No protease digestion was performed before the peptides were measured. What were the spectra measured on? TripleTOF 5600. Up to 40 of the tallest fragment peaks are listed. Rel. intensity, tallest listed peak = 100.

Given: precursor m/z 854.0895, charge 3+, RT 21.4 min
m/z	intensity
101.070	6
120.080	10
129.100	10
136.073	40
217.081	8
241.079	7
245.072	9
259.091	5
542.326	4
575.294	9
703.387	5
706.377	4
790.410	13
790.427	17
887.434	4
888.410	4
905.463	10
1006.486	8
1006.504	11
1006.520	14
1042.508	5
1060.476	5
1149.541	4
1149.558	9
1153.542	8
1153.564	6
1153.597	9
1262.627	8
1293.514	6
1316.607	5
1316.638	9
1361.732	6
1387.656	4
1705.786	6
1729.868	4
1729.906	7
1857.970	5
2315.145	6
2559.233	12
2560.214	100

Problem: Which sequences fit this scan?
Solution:
1. DEEESLKTQLAYFTDSKNTGRQ	99%

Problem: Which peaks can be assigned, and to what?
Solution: {"precursor": 2560.214, "imm Y": 136.073, "y7": 790.410, "imm F": 120.080, "y8": 905.463, "b2": 245.072, "y20-H2O²⁺": 1149.558, "y11": 1316.638, "y5": 575.294, "a2": 217.081, "y9": 1006.486, "y10": 1153.564, "imm Q": 101.070, "y6": 703.387, "y16": 1857.970, "b9-H2O": 1042.508, "b9": 1060.476, "y8-NH3": 888.410, "y15": 1729.868, "y8-H2O": 887.434, "y12": 1387.656}

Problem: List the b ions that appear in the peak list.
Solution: b2 and b9.

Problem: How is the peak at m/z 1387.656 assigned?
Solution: m/z: 1387.656 | Ion: y12 | Description: the last 12 residues (AYFTDSKNTGRQ), charge 1+

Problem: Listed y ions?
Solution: y5, y6, y7, y8, y9, y10, y11, y12, y15 and y16.